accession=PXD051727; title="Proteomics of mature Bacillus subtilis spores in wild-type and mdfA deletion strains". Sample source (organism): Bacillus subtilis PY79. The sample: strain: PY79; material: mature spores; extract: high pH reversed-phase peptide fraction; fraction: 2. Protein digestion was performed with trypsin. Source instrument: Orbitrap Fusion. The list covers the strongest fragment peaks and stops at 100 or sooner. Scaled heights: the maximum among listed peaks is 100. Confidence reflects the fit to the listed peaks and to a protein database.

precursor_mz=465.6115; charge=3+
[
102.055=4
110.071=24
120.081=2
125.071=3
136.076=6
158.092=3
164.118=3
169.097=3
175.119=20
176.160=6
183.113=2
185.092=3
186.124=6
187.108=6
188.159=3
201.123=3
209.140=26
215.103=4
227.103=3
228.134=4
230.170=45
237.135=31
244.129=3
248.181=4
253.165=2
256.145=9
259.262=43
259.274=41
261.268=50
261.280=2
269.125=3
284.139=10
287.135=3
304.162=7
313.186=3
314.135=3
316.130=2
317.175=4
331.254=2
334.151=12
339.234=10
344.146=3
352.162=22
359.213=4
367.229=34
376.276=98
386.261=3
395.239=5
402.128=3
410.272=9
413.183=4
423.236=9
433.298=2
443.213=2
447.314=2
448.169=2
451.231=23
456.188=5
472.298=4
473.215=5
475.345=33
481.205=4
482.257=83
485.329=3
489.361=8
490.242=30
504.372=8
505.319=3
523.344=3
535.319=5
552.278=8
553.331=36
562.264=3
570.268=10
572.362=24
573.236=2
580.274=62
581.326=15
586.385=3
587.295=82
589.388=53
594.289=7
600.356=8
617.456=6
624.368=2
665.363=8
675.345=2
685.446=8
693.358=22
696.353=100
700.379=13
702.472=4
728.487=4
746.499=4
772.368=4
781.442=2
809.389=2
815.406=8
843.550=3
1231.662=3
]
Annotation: y1 +K[+229.1629] = 376.276; y2 +V = 475.345; y3 +N = 589.388; y4 +I = 702.472; b2 +HV = 237.135; b3 +D = 352.162; b4 +V = 451.231; b5 +E = 580.274; b6 +I = 693.358; y3-NH3 = 572.362; y4-NH3 = 685.446; b3-H2O = 334.151; b5-H2O = 562.264; b6-H2O = 675.345; a2 = 209.140; a4 = 423.236; a5 = 552.278; a6 = 665.363; DVE internal = 344.146; VDVE internal = 443.213; immonium E = 102.055; immonium H = 110.071; whole tag = 230.170
Peptide candidates:
1) HVDVEIINVK[+229.1629] (weak, 50%)
2) HVDVEILNVK[+229.1629] (weak, 50%)
I/L variants: identical fragment masses.
Observed mass: 1393.813 Da